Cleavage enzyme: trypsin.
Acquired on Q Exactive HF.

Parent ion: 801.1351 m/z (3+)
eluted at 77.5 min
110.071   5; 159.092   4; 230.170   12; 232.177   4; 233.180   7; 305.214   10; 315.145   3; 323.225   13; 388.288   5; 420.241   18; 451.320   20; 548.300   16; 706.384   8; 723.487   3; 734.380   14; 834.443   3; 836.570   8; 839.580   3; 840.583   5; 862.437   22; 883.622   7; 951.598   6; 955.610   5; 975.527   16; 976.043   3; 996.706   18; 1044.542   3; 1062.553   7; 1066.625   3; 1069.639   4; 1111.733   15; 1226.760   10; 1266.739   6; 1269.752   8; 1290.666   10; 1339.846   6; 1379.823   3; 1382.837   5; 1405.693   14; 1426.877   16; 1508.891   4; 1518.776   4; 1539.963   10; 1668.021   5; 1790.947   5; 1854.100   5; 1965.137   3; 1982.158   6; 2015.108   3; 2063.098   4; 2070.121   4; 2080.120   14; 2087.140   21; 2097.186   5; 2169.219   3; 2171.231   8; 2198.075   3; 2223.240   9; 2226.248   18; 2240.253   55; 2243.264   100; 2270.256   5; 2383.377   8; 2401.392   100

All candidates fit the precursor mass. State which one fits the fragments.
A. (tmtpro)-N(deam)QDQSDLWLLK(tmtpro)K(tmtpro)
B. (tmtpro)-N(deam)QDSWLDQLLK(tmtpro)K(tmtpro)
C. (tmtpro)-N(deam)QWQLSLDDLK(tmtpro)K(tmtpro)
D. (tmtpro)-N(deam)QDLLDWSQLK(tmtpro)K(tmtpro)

C, sequence (tmtpro)-N(deam)QWQLSLDDLK(tmtpro)K(tmtpro). Matching b and y ions: 10 for A, 10 for B, 21 for C and 10 for D.

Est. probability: 0.99
Marked peaks:
ion	m/z
imm. W	159.092
cleaved tag	305.214
b1	420.241
y1	451.320
b2	548.300
a3	706.384
b3	734.380
a4	834.443
b4	862.437
y2	883.622
b5	975.527
b11++	976.043
y3	996.706
b6-H2O	1044.542
b6	1062.553
y4	1111.733
y5	1226.760
b8	1290.666
y6	1339.846
b9	1405.693
y7	1426.877
b10	1518.776
y8	1539.963
y9	1668.021
y10	1854.100
y11-NH3	1965.137
y11	1982.158
prec	2401.392